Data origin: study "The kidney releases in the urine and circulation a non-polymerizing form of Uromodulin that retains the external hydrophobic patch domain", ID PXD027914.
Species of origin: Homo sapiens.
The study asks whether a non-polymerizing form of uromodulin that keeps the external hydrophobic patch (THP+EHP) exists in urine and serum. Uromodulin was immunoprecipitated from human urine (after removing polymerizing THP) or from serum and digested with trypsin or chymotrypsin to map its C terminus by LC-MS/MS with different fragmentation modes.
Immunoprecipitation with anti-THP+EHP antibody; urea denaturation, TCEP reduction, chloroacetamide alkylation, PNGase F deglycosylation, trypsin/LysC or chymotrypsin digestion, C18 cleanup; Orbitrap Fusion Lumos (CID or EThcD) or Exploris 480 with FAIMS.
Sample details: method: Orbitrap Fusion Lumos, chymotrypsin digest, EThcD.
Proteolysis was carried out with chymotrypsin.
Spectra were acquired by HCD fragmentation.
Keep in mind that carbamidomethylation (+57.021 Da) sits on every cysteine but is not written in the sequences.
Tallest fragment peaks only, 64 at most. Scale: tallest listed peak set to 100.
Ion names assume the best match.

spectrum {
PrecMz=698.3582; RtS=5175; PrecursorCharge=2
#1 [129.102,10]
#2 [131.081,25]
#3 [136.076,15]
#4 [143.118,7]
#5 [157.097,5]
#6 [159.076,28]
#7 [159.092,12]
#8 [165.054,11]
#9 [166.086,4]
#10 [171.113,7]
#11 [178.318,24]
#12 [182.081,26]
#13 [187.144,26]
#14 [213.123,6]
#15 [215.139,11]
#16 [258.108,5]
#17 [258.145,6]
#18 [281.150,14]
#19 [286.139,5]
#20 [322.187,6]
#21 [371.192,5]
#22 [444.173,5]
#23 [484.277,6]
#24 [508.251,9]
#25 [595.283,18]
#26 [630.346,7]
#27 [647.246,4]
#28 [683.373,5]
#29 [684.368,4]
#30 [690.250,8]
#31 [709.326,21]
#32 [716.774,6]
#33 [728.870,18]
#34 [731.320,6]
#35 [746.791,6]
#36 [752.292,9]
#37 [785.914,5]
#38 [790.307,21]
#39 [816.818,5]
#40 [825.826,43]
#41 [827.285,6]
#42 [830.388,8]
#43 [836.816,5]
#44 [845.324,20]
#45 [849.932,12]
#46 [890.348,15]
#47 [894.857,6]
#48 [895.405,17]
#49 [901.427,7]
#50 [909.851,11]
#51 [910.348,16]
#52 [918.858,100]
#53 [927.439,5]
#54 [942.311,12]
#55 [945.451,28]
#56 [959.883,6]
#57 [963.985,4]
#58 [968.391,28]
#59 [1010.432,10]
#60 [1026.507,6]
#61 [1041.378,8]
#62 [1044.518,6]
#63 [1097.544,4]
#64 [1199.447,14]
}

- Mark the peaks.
  182.081: y1+ +Y; 281.150: y2+ +V; 215.139: b2+ +TI; 630.346: b6+; 945.451: b9+ +AED; 1044.518: b10+ +V; 371.192: b4-H2O+; 484.277: b5-H2O+; 683.373: b7-H2O+; 927.439: b9-H2O+; 1026.507: b10-H2O+; 1097.544: b11-H2O+; 187.144: a2+; 286.139: internal DVA; 444.173: internal QAED; 136.076: immonium Y

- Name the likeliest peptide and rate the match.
  TISSLQAEDVAVY - 90%